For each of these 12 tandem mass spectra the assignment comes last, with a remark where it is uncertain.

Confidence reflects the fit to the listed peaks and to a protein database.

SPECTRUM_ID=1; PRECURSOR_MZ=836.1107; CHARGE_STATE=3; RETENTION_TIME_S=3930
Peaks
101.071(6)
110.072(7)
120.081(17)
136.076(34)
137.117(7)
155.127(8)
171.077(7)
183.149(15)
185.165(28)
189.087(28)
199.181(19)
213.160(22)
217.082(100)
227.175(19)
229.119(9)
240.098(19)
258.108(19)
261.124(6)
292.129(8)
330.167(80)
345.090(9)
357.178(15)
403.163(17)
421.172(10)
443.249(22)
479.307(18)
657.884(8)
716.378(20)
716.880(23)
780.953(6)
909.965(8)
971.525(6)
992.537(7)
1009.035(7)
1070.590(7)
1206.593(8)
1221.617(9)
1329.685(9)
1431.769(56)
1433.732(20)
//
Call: SELLVEQYLPLTEEELEK(+8)EAK(+8)
Estimated confidence: very likely, 85%
Lower-ranked matches: none
Calculated mass: 2505.3073 Da
Stretches of unproven order: S1-E2, V5-L9, P10-L11, T12-A20
Fragment assignments:
m/z 217.082: b2
m/z 330.167: b3
m/z 1431.769: y12
m/z 136.076: imm(Y)
m/z 189.087: a2
m/z 185.165: int. LV-CO
m/z 716.880: y12++ 13C
m/z 213.160: int. LV
m/z 443.249: b4
m/z 716.378: y12++
m/z 199.181: int. LL-CO
m/z 227.175: int. LL
m/z 258.108: int. EQ
m/z 240.098: int. EQ-H2O
m/z 403.163: int. EQY-H2O
m/z 357.178: int. VEQ
m/z 421.172: int. EQY
m/z 229.119: int. VE
m/z 1221.617: y10
m/z 155.127: y1
m/z 909.965: y15-NH3++
m/z 292.129: int. QY
m/z 137.117: y1-H2O
m/z 101.071: imm(Q)

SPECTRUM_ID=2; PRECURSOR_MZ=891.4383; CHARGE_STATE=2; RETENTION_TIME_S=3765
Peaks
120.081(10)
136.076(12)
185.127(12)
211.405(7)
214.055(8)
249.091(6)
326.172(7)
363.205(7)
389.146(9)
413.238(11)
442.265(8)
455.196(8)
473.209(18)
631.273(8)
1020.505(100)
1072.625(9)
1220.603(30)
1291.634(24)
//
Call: ELTM(ox)ASLPFTFDVER(+10)
Estimated confidence: very likely, 90%
Lower-ranked matches: none
Calculated mass: 1780.8581 Da
Stretches of unproven order: E1-M4, S6-L7, P8-D12, V13-E14
Fragment assignments:
m/z 1020.505: y8
m/z 1220.603: y10
m/z 1291.634: y11
m/z 473.209: b4-H2O
m/z 185.127: y1
m/z 413.238: y3
m/z 120.081: imm(F)
m/z 631.273: b6-H2O
m/z 326.172: b3-H2O
m/z 249.091: int. TM(ox)

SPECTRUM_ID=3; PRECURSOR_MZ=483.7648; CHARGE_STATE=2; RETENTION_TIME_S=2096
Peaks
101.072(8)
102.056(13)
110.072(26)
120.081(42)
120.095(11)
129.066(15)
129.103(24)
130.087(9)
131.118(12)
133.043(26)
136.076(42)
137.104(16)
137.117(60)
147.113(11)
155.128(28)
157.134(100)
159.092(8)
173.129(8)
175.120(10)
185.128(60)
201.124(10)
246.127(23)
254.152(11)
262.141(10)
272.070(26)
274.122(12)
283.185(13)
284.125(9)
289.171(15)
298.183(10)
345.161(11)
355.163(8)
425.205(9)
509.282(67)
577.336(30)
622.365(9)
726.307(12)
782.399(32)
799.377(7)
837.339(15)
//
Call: AIC(cam)IPEGAK(+8)
Estimated confidence: near certain, 99%
Lower-ranked matches: none
Calculated mass: 965.5096 Da
Stretches of unproven order: A1-I2, P5-E6, G7-A8
Fragment assignments:
m/z 157.134: a2
m/z 509.282: y5
m/z 137.117: y1-H2O
m/z 185.128: b2
m/z 782.399: y7
m/z 155.128: y1
m/z 133.043: imm(C(cam))
m/z 102.056: imm(E)
m/z 283.185: y3
m/z 345.161: b3
m/z 622.365: y6
m/z 284.125: int. PEG
m/z 355.163: int. PEGA

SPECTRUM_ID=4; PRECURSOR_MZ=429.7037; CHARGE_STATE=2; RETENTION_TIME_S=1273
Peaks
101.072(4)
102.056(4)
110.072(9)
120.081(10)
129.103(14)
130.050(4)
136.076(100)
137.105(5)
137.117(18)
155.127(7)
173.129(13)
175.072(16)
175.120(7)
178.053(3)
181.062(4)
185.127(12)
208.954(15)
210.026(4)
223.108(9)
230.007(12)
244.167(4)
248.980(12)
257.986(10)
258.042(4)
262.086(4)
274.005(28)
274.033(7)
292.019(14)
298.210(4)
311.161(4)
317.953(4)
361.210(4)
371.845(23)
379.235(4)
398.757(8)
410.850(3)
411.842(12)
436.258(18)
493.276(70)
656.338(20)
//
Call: DSYGGPPR(+10)
Estimated confidence: near certain, 99%
Lower-ranked matches: none
Calculated mass: 857.3907 Da
Stretches of unproven order: D1-S2
Fragment assignments:
m/z 136.076: imm(Y)
m/z 493.276: y5
m/z 656.338: y6
m/z 436.258: y4
m/z 175.072: a2
m/z 185.127: y1
m/z 379.235: y3

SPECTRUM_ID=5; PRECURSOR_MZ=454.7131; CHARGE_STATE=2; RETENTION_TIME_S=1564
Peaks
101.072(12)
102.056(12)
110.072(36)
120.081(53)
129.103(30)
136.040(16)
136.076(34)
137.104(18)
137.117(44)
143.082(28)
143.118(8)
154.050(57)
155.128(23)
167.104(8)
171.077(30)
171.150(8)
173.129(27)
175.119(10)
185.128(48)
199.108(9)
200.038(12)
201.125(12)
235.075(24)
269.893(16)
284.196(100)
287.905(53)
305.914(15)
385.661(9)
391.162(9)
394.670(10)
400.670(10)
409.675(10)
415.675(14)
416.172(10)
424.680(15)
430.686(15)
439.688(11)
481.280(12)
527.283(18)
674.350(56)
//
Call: SM(ox)FQDVR(+10)
Estimated confidence: near certain, 98%
Lower-ranked matches: none
Calculated mass: 907.4097 Da
Stretches of unproven order: S1-M2, Q4-D5
Fragment assignments:
m/z 284.196: y2
m/z 674.350: y5
m/z 120.081: imm(F)
m/z 185.128: y1
m/z 171.077: b2-CH4SO
m/z 235.075: b2
m/z 527.283: y4
m/z 101.072: imm(Q)
m/z 391.162: int. FQD

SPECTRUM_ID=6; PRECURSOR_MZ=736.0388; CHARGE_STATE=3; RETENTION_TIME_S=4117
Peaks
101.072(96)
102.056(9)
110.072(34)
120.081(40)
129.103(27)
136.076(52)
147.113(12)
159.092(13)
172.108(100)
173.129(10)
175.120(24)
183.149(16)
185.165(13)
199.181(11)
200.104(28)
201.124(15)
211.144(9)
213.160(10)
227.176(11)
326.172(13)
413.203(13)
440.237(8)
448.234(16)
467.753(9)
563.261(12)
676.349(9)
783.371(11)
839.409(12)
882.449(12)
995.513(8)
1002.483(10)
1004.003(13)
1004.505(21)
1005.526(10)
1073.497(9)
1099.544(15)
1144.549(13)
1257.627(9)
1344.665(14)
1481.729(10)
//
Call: (cam)-AAPLDSIHSLAAYYIDC(cam)IR
Estimated confidence: likely, 75%
Lower-ranked matches: none
Fragment assignments:
m/z 172.108: a2
m/z 101.072: a1
m/z 136.076: imm(Y)
m/z 110.072: imm(H)
m/z 200.104: b2
m/z 175.120: y1
m/z 1004.505: y17++ 13C
m/z 183.149: int. PL-CO
m/z 448.234: y3
m/z 201.124: int. SI
m/z 1344.665: y11
m/z 1004.003: y17++
m/z 413.203: int. PLDS
m/z 326.172: int. PLD
m/z 1144.549: y9
m/z 563.261: y4
m/z 839.409: y6
m/z 1002.483: y7
m/z 1481.729: y12
m/z 173.129: int. SI-CO
m/z 676.349: y5
m/z 211.144: int. PL
m/z 1257.627: y10

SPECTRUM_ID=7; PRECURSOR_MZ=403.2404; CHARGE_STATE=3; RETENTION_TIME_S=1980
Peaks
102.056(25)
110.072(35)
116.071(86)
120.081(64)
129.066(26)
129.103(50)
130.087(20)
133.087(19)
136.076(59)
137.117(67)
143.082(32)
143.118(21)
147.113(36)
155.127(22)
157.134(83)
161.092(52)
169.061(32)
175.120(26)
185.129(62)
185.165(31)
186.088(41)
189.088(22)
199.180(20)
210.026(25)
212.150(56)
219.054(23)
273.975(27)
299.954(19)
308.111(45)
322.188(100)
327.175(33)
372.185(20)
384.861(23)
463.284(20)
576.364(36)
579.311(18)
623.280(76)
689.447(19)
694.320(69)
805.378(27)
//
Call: IGQGYLIK(+8)DGK(+8)
Estimated confidence: very likely, 95%
Lower-ranked matches: none
Calculated mass: 1206.6943 Da
Stretches of unproven order: I1-Y5
Fragment assignments:
m/z 137.117: y1-H2O
m/z 136.076: imm(Y)
m/z 212.150: y2
m/z 576.364: y5
m/z 327.175: y3
m/z 155.127: y1
m/z 143.118: a2
m/z 463.284: y4
m/z 689.447: y6

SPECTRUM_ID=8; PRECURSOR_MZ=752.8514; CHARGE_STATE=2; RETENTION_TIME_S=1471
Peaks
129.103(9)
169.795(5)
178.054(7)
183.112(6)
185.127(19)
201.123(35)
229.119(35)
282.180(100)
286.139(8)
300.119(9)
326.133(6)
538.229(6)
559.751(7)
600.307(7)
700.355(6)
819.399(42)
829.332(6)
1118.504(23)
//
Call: VEGTPSDPNPNDPR(+10)
Estimated confidence: very likely, 90%
Lower-ranked matches: none
Calculated mass: 1503.6829 Da
Stretches of unproven order: V1-E2, P5-D7, P8-D12
Fragment assignments:
m/z 282.180: y2
m/z 819.399: y7
m/z 201.123: a2
m/z 229.119: b2
m/z 1118.504: y10
m/z 185.127: y1
m/z 300.119: int. PSD
m/z 286.139: b3
m/z 559.751: y10++
m/z 538.229: int. PNPND

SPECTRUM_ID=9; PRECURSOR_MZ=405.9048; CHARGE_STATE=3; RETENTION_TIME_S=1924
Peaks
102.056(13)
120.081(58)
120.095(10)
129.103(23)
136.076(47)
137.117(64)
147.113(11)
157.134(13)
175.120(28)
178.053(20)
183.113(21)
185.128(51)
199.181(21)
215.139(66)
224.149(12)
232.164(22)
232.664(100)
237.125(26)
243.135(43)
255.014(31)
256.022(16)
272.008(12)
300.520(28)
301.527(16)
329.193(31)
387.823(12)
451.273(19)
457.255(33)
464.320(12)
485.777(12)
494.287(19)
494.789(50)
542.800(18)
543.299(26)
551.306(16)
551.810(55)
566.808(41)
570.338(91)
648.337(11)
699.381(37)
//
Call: LNSK(+8)WDLR(+10)R(+10)
Estimated confidence: near certain, 98%
Lower-ranked matches: none
Calculated mass: 1214.6878 Da
Stretches of unproven order: S3-K4, W5-D6, L7-R8
Fragment assignments:
m/z 232.664: y3++
m/z 551.810: y8++
m/z 185.128: y1
m/z 494.789: y7++
m/z 543.299: y8-NH3++
m/z 451.273: b4
m/z 542.800: y8-H2O++
m/z 551.306: int. K(+8)WDL
m/z 485.777: y7-H2O++
m/z 464.320: y3
m/z 224.149: y3-NH3++

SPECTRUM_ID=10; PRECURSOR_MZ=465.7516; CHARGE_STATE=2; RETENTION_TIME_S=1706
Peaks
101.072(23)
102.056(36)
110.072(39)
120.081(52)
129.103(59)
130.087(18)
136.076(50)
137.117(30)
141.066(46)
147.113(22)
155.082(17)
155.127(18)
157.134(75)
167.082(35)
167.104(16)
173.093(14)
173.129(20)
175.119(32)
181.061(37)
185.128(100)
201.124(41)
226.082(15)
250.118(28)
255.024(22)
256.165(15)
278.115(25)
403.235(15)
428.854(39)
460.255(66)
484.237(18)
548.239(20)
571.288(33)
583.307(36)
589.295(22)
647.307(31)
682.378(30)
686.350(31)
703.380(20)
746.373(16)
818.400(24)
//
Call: not identified

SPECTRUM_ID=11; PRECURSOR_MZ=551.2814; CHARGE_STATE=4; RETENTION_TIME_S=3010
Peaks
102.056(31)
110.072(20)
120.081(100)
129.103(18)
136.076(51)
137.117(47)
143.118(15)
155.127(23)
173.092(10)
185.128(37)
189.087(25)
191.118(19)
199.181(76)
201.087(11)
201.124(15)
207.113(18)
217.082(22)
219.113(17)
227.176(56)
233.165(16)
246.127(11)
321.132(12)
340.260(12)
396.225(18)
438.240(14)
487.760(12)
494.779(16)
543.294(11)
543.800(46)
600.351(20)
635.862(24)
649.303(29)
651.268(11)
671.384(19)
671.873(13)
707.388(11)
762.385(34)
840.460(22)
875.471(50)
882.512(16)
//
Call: SESEVEEAAAIIAQR(+10)PDNPR(+10)
Estimated confidence: very likely, 90%
Lower-ranked matches: none
Calculated mass: 2201.0827 Da
Stretches of unproven order: S1-E2, S3-A8, I12-D17, N18-P19
Fragment assignments:
m/z 543.800: y9++
m/z 185.128: y1
m/z 102.056: imm(E)
m/z 189.087: a2
m/z 635.862: y11++
m/z 217.082: b2
m/z 600.351: y10++
m/z 671.384: y12++
m/z 396.225: y3

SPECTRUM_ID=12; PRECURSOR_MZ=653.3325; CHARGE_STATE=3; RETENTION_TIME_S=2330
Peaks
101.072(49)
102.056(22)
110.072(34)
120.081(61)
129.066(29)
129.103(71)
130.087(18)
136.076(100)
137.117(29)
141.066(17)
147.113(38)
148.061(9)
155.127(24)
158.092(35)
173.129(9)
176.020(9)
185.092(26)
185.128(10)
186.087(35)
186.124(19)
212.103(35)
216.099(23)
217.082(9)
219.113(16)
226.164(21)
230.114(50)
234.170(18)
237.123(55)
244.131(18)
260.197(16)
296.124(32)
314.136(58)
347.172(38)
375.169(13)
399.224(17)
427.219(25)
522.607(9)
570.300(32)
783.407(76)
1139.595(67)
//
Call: GATYPSEIPK(+8)EDSTTFAK(+8)
Estimated confidence: very likely, 90%
Lower-ranked matches: none
Calculated mass: 1956.9651 Da
Stretches of unproven order: G1-A2, P5-I8, P9-F16
Fragment assignments:
m/z 136.076: imm(Y)
m/z 783.407: y14++
m/z 1139.595: y10
m/z 120.081: imm(F)
m/z 314.136: int. PSE
m/z 230.114: b3
m/z 101.072: a2
m/z 212.103: b3-H2O
m/z 296.124: int. PSE-H2O
m/z 570.300: y10++
m/z 137.117: y1-H2O
m/z 129.066: b2
m/z 185.092: int. PS
m/z 427.219: int. PSEI
m/z 155.127: y1
m/z 102.056: imm(E)
m/z 226.164: y2
m/z 234.170: int. PK(+8)
m/z 219.113: int. FA
m/z 375.169: b4-H2O
m/z 217.082: int. SE

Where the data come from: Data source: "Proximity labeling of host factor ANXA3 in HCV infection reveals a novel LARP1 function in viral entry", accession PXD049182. SILAC-labeled Huh7.5 cells, biotin labeling, streptavidin pull-down of mixed light/heavy lysates, SDS-PAGE and in-gel trypsin digestion; nanoAcquity C18 60 min gradient, Q Exactive DDA top15 HCD. Sample details: organism: Homo sapiens; hepatitis C virus; strain: Huh7.5; material: cell lysate streptavidin pull-down; extract: biotinylated proteins, streptavidin enrichment, in-gel trypsin digest. Peptides were produced with trypsin as the protease. The spectra come from Q Exactive, and fragmentation was by HCD.